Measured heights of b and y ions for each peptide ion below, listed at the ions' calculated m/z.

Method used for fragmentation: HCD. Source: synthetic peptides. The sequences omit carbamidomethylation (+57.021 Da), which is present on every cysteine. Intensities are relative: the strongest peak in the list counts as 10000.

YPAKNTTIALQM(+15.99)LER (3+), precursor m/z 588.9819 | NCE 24
[
175.12, Intensität 1200 [y(1)+]
261.12, Intensität 600 [b(2)+]
304.16, Intensität 1500 [y(2)+]
332.16, Intensität 100 [b(3)+]
346.67, Intensität 2400 [y(5)++]
388.70, Intensität 1801 [b(7)++]
403.22, Intensität 3601 [y(6)++]
417.25, Intensität 2000 [y(3)+]
438.73, Intensität 2600 [y(7)++]
445.24, Intensität 1899 [b(8)++]
480.76, Intensität 3501 [b(9)++]
495.28, Intensität 1100 [y(8)++]
537.30, Intensität 1899 [b(10)++]
564.28, Intensität 4900 [y(4)+]
601.33, Intensität 1200 [b(11)++]
674.85, Intensität 600 [b(12)++]
692.34, Intensität 10000 [y(5)+]
717.39, Intensität 100 [y(12)++]
731.39, Intensität 200 [b(13)++]
752.91, Intensität 1200 [y(13)++]
776.39, Intensität 2700 [b(7)+]
795.91, Intensität 200 [b(14)++]
801.44, Intensität 2000 [y(14)++]
805.42, Intensität 6099 [y(6)+]
876.46, Intensität 7598 [y(7)+]
889.48, Intensität 2500 [b(8)+]
960.51, Intensität 4399 [b(9)+]
989.54, Intensität 1400 [y(8)+]
1073.60, Intensität 1000 [b(10)+]
]

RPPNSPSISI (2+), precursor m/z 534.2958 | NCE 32
[
132.10, Intensität 3799 [y(1)+]
219.13, Intensität 10000 [y(2)+]
254.16, Intensität 2400 [b(2)+]
276.65, Intensität 400 [b(5)++]
325.17, Intensität 700 [b(6)++]
332.22, Intensität 400 [y(3)+]
368.69, Intensität 2900 [b(7)++]
425.23, Intensität 900 [b(8)++]
465.26, Intensität 700 [b(4)+]
468.75, Intensität 2300 [b(9)++]
516.30, Intensität 1000 [y(5)+]
552.29, Intensität 3301 [b(5)+]
736.37, Intensität 8301 [b(7)+]
814.43, Intensität 300 [y(8)+]
849.46, Intensität 7402 [b(8)+]
936.49, Intensität 1600 [b(9)+]
]

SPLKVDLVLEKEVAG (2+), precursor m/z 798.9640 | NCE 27
[
147.08, Intensität 400 [y(2)+]
185.09, Intensität 1300 [b(2)+]
246.14, Intensität 400 [y(3)+]
298.18, Intensität 1700 [b(3)+]
375.19, Intensität 300 [y(4)+]
426.27, Intensität 1899 [b(4)+]
483.31, Intensität 200 [b(9)++]
503.28, Intensität 1500 [y(5)+]
525.34, Intensität 2700 [b(5)+]
547.83, Intensität 200 [b(10)++]
611.87, Intensität 700 [b(11)++]
632.33, Intensität 1000 [y(6)+]
640.37, Intensität 1400 [b(6)+]
650.38, Intensität 1000 [y(12)++]
676.40, Intensität 9302 [b(12)++]
706.92, Intensität 400 [y(13)++]
725.93, Intensität 10000 [b(13)++]
745.41, Intensität 1500 [y(7)+]
753.45, Intensität 1801 [b(7)+]
755.45, Intensität 300 [y(14)++]
761.45, Intensität 5298 [b(14)++]
844.48, Intensität 700 [y(8)+]
852.52, Intensität 3899 [b(8)+]
957.56, Intensität 600 [y(9)+]
965.60, Intensität 2100 [b(9)+]
1072.59, Intensität 1100 [y(10)+]
1094.65, Intensität 2900 [b(10)+]
1171.66, Intensität 1200 [y(11)+]
1222.74, Intensität 400 [b(11)+]
1299.75, Intensität 400 [y(12)+]
1351.78, Intensität 400 [b(12)+]
1412.84, Intensität 200 [y(13)+]
]

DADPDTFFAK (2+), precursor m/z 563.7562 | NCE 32
[
147.11, Intensität 800 [y(1)+]
187.07, Intensität 8101 [b(2)+]
218.15, Intensität 900 [y(2)+]
302.10, Intensität 2600 [b(3)+]
365.22, Intensität 1500 [y(3)+]
413.21, Intensität 6299 [y(7)++]
470.72, Intensität 500 [y(8)++]
512.29, Intensität 1000 [y(4)+]
613.33, Intensität 2700 [y(5)+]
728.36, Intensität 2700 [y(6)+]
825.41, Intensität 10000 [y(7)+]
940.44, Intensität 2300 [y(8)+]
]

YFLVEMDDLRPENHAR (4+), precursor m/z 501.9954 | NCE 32
[
175.12, Intensität 800 [y(1)+]
192.11, Intensität 100 [y(3)++]
246.16, Intensität 300 [y(2)+]
249.13, Intensität 100 [y(4)++]
311.14, Intensität 3000 [b(2)+]
331.52, Intensität 600 [y(8)+++]
362.18, Intensität 200 [y(6)++]
383.21, Intensität 200 [y(3)+]
424.22, Intensität 600 [b(3)+]
440.23, Intensität 400 [y(7)++]
496.77, Intensität 6001 [y(8)++]
554.29, Intensität 2000 [y(9)++]
611.80, Intensität 2900 [y(10)++]
677.32, Intensität 5200 [y(11)++]
723.35, Intensität 800 [y(6)+]
741.84, Intensität 10000 [y(12)++]
783.37, Intensität 200 [b(6)+]
791.38, Intensität 3799 [y(13)++]
847.92, Intensität 200 [y(14)++]
]

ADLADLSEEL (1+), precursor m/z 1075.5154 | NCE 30
[
132.10, Intensität 500 [y(1)+]
187.07, Intensität 400 [b(2)+]
261.14, Intensität 500 [y(2)+]
300.16, Intensität 10000 [b(3)+]
371.19, Intensität 2100 [b(4)+]
390.19, Intensität 300 [y(3)+]
477.22, Intensität 200 [y(4)+]
486.22, Intensität 5698 [b(5)+]
599.30, Intensität 2100 [b(6)+]
686.34, Intensität 800 [b(7)+]
815.38, Intensität 300 [b(8)+]
944.42, Intensität 400 [b(9)+]
]